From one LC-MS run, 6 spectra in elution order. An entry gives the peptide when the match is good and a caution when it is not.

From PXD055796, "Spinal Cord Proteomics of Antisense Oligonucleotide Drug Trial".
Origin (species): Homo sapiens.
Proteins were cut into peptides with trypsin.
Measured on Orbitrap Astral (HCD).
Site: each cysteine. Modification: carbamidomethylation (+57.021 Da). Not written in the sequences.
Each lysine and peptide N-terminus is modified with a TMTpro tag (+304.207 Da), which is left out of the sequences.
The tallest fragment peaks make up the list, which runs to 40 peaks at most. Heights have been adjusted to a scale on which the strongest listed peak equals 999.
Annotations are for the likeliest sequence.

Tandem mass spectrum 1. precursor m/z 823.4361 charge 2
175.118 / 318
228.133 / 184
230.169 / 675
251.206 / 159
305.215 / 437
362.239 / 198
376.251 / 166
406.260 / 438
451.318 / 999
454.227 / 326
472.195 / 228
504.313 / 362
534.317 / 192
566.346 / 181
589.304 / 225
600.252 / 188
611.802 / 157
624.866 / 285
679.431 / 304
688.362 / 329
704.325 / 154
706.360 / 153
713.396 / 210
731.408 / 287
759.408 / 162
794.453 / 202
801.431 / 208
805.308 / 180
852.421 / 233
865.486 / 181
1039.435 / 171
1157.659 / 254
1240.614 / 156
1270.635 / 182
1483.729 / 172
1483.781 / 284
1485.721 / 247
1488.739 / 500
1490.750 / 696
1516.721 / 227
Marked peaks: y1 (175.12); whole tag (305.22); b1 (376.25); y4-NH3 (472.20); b2 (504.31); y5-NH3 (600.25); b8 (1157.66); y11 (1270.64)
Match: AQVTPEVQPGCR
Match confidence: 0.40

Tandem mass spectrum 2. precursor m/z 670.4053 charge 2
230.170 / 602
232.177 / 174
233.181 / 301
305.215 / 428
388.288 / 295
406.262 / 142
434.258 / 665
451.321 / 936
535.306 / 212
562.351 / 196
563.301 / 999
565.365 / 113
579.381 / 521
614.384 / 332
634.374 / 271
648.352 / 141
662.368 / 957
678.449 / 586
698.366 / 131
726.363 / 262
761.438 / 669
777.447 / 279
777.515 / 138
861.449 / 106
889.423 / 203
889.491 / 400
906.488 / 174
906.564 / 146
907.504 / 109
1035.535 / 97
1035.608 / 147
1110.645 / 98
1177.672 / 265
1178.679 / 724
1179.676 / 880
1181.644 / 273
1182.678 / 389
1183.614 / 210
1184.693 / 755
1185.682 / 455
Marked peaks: no ion series assigned
Match: no reliable match

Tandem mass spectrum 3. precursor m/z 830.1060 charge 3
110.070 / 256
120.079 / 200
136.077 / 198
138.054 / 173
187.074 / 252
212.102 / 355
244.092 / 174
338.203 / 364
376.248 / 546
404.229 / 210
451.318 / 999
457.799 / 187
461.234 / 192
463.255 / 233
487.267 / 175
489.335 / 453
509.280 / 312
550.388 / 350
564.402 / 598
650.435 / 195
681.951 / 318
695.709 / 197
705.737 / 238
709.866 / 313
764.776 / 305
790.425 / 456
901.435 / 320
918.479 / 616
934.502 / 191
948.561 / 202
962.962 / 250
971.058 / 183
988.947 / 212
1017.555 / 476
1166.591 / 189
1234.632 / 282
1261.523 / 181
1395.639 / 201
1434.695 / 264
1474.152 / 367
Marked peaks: b1 (376.25); y1 (451.32); b2 (489.34); y2 (564.40); b5 (790.43); b6 (918.48); y6-CH4SO (948.56); y15-H2O²⁺ (962.96); b7 (1017.56)
Match: ALGEDQVAETSAM[Oxidation]SDVLK
Match confidence: 0.90
Intensity explained: 38%

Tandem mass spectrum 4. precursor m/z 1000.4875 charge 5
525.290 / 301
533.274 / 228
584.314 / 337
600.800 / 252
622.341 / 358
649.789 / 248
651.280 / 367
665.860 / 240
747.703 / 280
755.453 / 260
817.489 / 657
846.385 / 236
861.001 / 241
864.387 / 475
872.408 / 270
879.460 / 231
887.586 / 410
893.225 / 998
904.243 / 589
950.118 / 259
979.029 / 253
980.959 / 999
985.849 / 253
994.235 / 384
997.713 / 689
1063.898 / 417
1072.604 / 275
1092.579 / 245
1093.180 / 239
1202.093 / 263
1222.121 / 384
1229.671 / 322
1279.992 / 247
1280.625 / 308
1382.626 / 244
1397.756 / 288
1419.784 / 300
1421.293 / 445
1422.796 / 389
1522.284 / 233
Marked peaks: no ion series assigned
Match: no reliable match

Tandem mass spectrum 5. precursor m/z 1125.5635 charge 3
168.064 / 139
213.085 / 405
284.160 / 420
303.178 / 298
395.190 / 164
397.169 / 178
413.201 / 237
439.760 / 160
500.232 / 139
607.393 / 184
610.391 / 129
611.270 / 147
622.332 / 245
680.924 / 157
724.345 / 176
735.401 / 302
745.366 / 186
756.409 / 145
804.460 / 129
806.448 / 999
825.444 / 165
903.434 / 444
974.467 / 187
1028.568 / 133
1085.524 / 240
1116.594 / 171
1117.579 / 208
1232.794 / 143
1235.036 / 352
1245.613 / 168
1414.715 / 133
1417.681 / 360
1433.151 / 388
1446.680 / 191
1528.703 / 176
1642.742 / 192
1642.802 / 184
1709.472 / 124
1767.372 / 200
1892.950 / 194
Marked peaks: internal PSV (284.16); y3 (303.18); internal PSVE (413.20); b4 (735.40); b5 (806.45); y9 (903.43); y10 (974.47); y11-NH3 (1085.52); b8 (1117.58); b11-H2O (1414.72); y14 (1417.68); y15-H2O (1528.70)
Match: AEVMAPDVEVSLPSVETDVQAPGSMLDGAR
Match confidence: 0.60

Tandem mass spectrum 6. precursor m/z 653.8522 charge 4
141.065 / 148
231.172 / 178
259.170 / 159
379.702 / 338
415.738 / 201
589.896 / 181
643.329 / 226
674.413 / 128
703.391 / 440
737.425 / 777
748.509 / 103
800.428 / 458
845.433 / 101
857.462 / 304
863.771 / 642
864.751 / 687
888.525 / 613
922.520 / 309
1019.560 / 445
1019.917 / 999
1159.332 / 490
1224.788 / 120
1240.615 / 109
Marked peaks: no ion series assigned
Match: none found